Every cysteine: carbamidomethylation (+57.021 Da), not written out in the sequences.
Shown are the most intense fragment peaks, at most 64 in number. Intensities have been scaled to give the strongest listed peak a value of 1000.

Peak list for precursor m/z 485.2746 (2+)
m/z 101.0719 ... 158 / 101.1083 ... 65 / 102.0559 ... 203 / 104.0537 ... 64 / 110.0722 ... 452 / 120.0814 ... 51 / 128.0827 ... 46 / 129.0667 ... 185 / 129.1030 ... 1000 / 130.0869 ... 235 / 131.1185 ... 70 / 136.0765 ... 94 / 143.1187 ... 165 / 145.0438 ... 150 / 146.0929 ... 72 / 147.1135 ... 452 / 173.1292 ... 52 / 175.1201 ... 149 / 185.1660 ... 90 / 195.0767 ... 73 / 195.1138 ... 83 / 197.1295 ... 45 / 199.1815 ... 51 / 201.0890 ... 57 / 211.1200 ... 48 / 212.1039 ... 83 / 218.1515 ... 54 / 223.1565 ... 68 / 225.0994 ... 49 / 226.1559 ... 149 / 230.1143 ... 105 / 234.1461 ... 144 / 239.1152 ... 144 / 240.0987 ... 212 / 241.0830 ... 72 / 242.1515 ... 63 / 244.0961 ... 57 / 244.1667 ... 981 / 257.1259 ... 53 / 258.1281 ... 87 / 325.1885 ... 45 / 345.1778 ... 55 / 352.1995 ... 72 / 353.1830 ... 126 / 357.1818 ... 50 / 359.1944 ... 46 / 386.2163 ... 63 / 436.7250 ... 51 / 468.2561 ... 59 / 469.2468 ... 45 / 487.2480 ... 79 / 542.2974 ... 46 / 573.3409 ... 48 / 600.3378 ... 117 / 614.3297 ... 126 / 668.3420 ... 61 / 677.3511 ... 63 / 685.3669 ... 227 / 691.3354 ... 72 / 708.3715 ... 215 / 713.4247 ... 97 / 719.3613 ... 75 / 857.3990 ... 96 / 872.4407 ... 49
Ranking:
1) QQLLQDPK: 99%
Modified residues: none; Calculated monoisotopic mass: 968.5291 Da; Precursor error: +5.7 ppm; Share of listed intensity explained: 50%; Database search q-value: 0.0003; Source protein: Carboxymuconolactone decarboxylase-like domain-containing protein (CAALFM_C111890WA, Q5A3J2); Location: 50-57; Protein's organism: Candida albicans; Order taken from the database: L4-Q5
Fragment ions: 101.0719 a1, 101.1083 K immonium, 129.1030 y1-H2O, 130.0869 y1-NH3, 147.1135 y1, 226.1559 y2-H2O, 239.1152 b2-H2O, 240.0987 b2-NH3, 244.1667 y2, 257.1259 b2, 352.1995 b3-H2O, 353.1830 b3-NH3, 359.1944 y3, 469.2468 y4-H2O, 600.3378 y5, 708.3715 b6-H2O, 713.4247 y6

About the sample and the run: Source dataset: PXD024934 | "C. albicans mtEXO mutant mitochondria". Source organism: Candida albicans. Experimental condition: material: isolated mitochondria; extract: FASP trypsin digest. Enzymatic digestion was performed using trypsin. Fragmentation by HCD; spectra measured on LTQ Orbitrap Elite.